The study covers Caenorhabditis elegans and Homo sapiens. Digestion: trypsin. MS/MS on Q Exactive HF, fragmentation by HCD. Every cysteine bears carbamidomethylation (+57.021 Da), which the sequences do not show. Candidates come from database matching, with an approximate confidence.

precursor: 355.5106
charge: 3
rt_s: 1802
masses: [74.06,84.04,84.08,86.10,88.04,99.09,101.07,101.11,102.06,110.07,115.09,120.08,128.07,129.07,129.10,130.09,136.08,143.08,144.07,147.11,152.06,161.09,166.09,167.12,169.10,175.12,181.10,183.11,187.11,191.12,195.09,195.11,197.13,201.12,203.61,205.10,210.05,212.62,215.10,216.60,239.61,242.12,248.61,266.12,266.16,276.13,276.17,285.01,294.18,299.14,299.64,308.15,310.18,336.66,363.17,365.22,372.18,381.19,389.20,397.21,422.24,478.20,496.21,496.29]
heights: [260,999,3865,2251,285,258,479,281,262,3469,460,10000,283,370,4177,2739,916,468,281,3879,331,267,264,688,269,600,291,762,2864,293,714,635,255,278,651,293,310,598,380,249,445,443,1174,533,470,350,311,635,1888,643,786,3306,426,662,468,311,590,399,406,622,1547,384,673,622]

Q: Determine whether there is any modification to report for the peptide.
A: Nope.

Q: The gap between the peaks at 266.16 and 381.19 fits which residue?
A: The peaks are 115.03 apart, matching aspartate (D) with residue mass 115.03.

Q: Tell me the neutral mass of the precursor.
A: M = (m/z − 1.00728) × 3 = 1063.510 Da.

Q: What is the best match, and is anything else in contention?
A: HKDDFGAFK, probability 0.99

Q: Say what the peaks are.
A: 74.06 = y1²⁺, 84.08 = immonium K-NH3, 88.04 = immonium D, 101.07 = GA-CO internal, 101.11 = immonium K, 110.07 = immonium H, 120.08 = immonium F, 129.07 = GA internal, 129.10 = y1-H2O, 130.09 = y1-NH3, 147.11 = y1, 183.11 = y3²⁺, 205.10 = FG internal, 239.61 = b4-H2O²⁺, 248.61 = b4²⁺, 266.16 = b2, 276.13 = FGA internal, 276.17 = y2-H2O, 294.18 = y2, 363.17 = b3-H2O, 365.22 = y3, 381.19 = b3, 422.24 = y4, 478.20 = b4-H2O

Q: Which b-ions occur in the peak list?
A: b2, b3 and b4.

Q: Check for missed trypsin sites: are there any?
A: 1, after K2.